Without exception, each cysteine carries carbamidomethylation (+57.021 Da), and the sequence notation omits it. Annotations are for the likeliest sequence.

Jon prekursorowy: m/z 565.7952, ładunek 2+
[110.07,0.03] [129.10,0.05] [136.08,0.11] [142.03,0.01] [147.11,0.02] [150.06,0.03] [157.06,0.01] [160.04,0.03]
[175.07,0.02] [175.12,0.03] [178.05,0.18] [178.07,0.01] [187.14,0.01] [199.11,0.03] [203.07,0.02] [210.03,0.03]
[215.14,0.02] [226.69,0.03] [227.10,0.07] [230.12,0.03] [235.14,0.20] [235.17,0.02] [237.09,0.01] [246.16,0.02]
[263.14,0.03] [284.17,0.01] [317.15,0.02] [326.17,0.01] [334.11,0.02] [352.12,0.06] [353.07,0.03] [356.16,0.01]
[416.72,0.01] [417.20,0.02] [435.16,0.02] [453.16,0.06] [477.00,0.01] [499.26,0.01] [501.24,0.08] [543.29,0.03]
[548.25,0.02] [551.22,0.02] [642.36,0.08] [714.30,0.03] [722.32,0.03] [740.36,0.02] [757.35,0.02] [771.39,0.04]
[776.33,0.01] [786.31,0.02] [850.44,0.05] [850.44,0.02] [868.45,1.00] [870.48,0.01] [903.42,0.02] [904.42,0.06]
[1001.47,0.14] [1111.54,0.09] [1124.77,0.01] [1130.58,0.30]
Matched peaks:
ion	m/z
y1 +K	147.11
y2 +H	284.17
y5 +TGT	543.29
y6 +V	642.36
y7 +E	771.39
y8 +P	868.45
b2 +YV	263.14
y1-H2O	129.10
y8-H2O	850.44
a2	235.14
precursor	1130.58
PE-CO internal	199.11
PE internal	227.10
VPE internal	326.17
H immonium	110.07
Y immonium	136.08
Suggested sequence: YVPEVTGTHK [near certain, 99%]
Share of listed intensity explained: 59%
Backbone bonds with an ion: 6 of 9
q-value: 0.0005
From protein: Filamin-A (FLNA, P21333)
Residues: 346-355
Organism: Homo sapiens
Specificity: one end was not made by the enzyme

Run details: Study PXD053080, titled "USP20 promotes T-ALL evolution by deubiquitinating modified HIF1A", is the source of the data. The sample comes from Homo sapiens. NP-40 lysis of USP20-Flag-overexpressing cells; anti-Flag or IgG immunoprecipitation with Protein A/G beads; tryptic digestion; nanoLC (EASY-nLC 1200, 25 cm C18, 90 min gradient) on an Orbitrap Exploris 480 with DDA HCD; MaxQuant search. Recorded for this sample: material: cell lysate immunoprecipitate; genotype: USP20-Flag overexpression; treatment: anti-Flag (USP20-Flag) pull-down. Digested with trypsin. These spectra were measured on Orbitrap Exploris 480. Note that fragments of known charge are reported as if singly charged.